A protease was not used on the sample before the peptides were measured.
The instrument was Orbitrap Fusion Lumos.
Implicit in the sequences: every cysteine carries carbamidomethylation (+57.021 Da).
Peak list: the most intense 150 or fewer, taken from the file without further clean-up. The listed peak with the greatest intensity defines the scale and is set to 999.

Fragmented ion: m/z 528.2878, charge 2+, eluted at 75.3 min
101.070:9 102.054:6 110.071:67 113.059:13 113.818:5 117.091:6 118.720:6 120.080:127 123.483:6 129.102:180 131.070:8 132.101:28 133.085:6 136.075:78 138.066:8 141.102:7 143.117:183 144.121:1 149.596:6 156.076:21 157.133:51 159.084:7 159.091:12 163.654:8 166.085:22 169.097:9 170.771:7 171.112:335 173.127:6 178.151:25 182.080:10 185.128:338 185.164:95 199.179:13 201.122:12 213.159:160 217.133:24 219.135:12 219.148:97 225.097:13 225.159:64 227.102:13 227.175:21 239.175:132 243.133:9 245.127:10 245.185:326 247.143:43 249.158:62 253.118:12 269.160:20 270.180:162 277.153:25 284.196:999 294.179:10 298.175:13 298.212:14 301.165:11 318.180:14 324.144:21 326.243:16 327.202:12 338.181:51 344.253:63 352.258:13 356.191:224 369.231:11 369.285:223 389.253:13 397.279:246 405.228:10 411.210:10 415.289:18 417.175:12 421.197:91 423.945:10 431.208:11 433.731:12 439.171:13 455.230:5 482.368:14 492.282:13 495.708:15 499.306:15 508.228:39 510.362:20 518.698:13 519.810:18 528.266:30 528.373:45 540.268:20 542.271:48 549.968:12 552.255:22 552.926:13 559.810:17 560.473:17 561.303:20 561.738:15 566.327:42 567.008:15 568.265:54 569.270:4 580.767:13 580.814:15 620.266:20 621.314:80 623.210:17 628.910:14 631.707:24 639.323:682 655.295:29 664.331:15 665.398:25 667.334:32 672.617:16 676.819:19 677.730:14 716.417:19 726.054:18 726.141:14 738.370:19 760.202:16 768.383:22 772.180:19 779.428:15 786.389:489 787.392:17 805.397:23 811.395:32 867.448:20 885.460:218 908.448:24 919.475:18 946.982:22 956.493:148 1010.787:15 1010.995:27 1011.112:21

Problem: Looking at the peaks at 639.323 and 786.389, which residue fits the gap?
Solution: That is a gap of 147.066, so it matches phenylalanine (F) (residue mass 147.068).

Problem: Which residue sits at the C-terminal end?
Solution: Leucine or isoleucine, written L/I.

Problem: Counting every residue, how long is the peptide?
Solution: Peptide length = 9 residues.

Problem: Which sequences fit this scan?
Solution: VAVFPWHSL, 99%

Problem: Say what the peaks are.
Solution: {"110.071": "Imm-H", "120.080": "Imm-F", "132.101": "y1", "143.117": "a2", "144.121": "a2 iso1", "159.091": "Imm-W", "171.112": "b2", "201.122": "y2-H2O", "219.135": "y2", "270.180": "b3", "318.180": "int(AVF)", "338.181": "y3-H2O", "356.191": "y3", "421.197": "int(PWH)", "431.208": "int(FPW)", "508.228": "int(PWHS)", "542.271": "y4", "568.265": "int(FPWH)", "569.270": "int(FPWH) iso1", "621.314": "y5-H2O", "639.323": "y5", "768.383": "y6-H2O", "786.389": "y6", "787.392": "y6 iso1", "867.448": "y7-H2O", "885.460": "y7", "956.493": "y8"}

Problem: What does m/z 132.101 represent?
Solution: What appears at m/z 132.101 is y1, namely the last residue (L), charge 1+.

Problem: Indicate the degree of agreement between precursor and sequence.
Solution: Compared with the calculated m/z (528.2873), the error amounts to +1.0 ppm.

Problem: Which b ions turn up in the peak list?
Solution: b2 and b3.

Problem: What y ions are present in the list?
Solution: y1, y2, y3, y4, y5, y6, y7 and y8.